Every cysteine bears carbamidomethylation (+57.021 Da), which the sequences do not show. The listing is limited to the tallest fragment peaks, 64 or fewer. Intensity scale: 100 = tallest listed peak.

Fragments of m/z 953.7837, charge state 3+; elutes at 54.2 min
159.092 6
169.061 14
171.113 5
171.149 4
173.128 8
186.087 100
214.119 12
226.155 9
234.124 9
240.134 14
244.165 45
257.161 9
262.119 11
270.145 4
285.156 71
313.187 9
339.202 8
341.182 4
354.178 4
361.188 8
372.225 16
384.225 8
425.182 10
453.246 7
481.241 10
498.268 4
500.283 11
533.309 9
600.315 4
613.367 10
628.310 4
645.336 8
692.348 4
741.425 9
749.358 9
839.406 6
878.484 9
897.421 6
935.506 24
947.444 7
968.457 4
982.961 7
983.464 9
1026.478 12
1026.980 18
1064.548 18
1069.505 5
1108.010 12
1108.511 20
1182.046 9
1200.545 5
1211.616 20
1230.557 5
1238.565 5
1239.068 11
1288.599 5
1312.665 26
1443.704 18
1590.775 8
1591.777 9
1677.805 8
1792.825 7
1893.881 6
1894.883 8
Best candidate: ANVVNFYSATDSFMTFEGHQIQGAPK - 99%
Matched intensity: 84%
Residues the ladder does not order: A1-N2, G23-A24, P25-K26
Fragment ions:
mz,ion
169.06,b2-NH3
186.09,b2
214.12,NV internal
226.16,y2-H2O
234.12,NF-CO internal
244.17,y2
257.16,a3
262.12,NF internal
285.16,b3
313.19,NVV internal
354.18,QGAP internal
361.19,VNF internal
372.23,y4
384.23,b4
425.18,NFY internal
481.24,b5-NH3
498.27,b5
500.28,y5
613.37,y6
628.31,b6-NH3
645.34,b6
741.43,y7
839.41,y15++
878.48,y8
935.51,y9
947.44,y17++
982.96,y18++
983.46,y18++ M+1
1026.48,y19++
1026.98,y19++ M+1
1064.55,y10
1108.01,y20++
1108.51,y20++ M+1
1211.62,y11
1238.57,y22++
1239.07,y22++ M+1
1312.67,y12
1443.70,y13
1590.78,y14
1591.78,y14 M+1
1677.81,y15
1792.83,y16
1893.88,y17
1894.88,y17 M+1

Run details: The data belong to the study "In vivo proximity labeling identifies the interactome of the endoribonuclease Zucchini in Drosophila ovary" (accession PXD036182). The sample analysed here came from Drosophila melanogaster. Sample details: material: ovary; genotype: transgenic Zucchini-TurboID; treatment: bait: Zucchini-TurboID; extract: streptavidin-enriched biotinylated peptides. The sample was digested using trypsin. Peptides were fragmented with HCD and the spectra were recorded on Orbitrap Eclipse.